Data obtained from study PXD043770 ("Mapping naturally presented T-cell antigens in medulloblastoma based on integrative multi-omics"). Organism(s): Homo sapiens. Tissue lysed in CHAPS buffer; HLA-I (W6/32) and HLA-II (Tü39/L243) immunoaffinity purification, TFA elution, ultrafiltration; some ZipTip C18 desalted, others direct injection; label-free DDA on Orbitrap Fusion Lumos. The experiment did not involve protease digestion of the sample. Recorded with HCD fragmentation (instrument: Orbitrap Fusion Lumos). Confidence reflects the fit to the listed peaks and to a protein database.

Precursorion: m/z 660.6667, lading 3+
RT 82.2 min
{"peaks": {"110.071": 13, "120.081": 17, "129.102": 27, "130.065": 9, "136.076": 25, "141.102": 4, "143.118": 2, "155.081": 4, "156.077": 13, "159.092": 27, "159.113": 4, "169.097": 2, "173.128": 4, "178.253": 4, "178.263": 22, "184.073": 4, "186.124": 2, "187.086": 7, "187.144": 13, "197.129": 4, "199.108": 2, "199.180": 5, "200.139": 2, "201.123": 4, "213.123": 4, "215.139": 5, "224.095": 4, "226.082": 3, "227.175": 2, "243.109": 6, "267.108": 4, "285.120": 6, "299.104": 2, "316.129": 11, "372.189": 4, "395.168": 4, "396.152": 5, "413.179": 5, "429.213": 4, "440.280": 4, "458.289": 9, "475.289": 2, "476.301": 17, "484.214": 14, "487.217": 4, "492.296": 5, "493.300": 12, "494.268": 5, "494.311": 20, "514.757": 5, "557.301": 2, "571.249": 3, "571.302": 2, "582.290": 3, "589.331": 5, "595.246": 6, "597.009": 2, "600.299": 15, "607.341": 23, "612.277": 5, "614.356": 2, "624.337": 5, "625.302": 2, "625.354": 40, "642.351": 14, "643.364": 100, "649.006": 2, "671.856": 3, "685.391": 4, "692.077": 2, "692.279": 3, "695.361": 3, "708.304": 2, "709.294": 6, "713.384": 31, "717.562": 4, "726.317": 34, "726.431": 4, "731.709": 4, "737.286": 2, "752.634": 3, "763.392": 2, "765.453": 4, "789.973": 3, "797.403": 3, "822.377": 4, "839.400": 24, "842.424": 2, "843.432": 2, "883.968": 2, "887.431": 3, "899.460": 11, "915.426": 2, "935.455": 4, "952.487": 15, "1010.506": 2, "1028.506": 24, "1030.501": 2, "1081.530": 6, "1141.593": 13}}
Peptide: GGKEDLIWELLNQAQEH, near certain, 99%
Molecular formula: C87H134N24O29 | Calculated mass: 1978.9749 Da | Cleavages seen: 13 of 16 | Neutral mass: 1978.978 Da | Order taken from the database: G1-E4
Labelled peaks: imm(H) 110.071 | y1 156.077 | imm(W) 159.092 | y2-H2O 267.108 | y2 285.120 | b4 372.189 | y3-H2O 395.168 | y3-NH3 396.152 | y3 413.179 | int(IWE) 429.213 | y4 484.214 | b5 487.217 | b9(2+) 514.757 | b10(2+) 571.302 | b6-H2O 582.290 | y5-NH3 595.246 | b6 600.299 | y5 612.277 | y10-H2O(2+) 625.302 | a7 685.391 | y6-H2O 708.304 | y6-NH3 709.294 | b7 713.384 | y6 726.317 | y7-NH3 822.377 | y7 839.400 | b8 899.460 | y8-NH3 935.455 | y8 952.487 | b9 1028.506 | y9 1081.530 | b10 1141.593